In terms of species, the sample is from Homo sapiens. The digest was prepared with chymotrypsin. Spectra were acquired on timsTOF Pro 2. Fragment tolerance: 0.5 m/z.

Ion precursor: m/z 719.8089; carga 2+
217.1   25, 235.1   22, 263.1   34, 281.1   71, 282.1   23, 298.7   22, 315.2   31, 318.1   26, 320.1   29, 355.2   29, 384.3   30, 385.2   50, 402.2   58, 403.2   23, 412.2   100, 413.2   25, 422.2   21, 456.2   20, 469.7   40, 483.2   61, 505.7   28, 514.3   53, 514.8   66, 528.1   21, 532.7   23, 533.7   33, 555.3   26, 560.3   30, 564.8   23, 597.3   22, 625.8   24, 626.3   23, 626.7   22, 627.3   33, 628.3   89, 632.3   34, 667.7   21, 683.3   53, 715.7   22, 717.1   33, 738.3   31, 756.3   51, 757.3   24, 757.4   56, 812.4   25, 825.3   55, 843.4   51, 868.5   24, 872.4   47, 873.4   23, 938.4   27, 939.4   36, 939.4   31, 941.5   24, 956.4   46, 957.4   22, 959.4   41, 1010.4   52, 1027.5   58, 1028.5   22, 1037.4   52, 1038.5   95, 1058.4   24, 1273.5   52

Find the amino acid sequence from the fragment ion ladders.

Precursor m/z = 719.8089, charge = 2+, neutral mass = 1437.603 Da.

y ladder, starting at 19.018 for water plus a proton, read from the C-terminus:
y2 281.1: +262.1 = a mass that would fit D + F, or D + M(+15.99), or M + M, or V + Y
y3 412.2: +131.1 = M
y4 483.2: +71.0 = A
y6 683.3: +200.1 = a mass that would fit A + E, or L/I + S, or T + V
y? 1037.4: +354.1 = an unread stretch
Whole peptide (MH+) minus the last y ion: 401.2 = an unread stretch

b ions read from the N-terminal end; the starting point is a proton (1.007):
b? 315.2: +314.2 = a mass that would fit K/Q + W
b? 402.2: +87.0 = S
b? 628.3: +226.1 = a mass that would fit E + P, or L/I + L/I
b? 756.3: +128.0 = K/Q
b? 843.4: +87.1 = S
b? 956.4: +113.0 = L/I
b? 1027.5: +71.1 = A
b? 1273.5: +246.0 = a mass that would fit D + M, or F + V, or M(+15.99) + V
Beyond the last b ion, up to the whole peptide (MH+, less water): 147.1 = F

The complement of y 281.1 lies 115.0 from b 1273.5: D

These singly charged ions give only part of the sequence: (314.2 Da)S(226.1 Da)(K/Q)SLAMDF. L stands for leucine or isoleucine, which have the same mass.

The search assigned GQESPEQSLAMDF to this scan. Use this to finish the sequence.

Gap 314.2 -> GQE (314.123)
Gap 226.1 -> PE (226.095)
The whole peptide comes to 1437.608 Da, against 1437.603 measured.

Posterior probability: 0.99
Ions assigned: 281.1: y2 | 412.2: y3 | 483.2: y4 | 683.3: y6 | 1037.4: y9 | 315.2: b3 | 402.2: b4 | 628.3: b6 | 756.3: b7 | 843.4: b8 | 956.4: b9 | 1027.5: b10 | 1273.5: b12 | 384.3: b4-H2O | 385.2: b4-NH3 | 738.3: b7-H2O | 825.3: b8-H2O | 938.4: b9-H2O | 413.2: y3 isotope | 757.3: b7 isotope | 957.4: b9 isotope | 1028.5: b10 isotope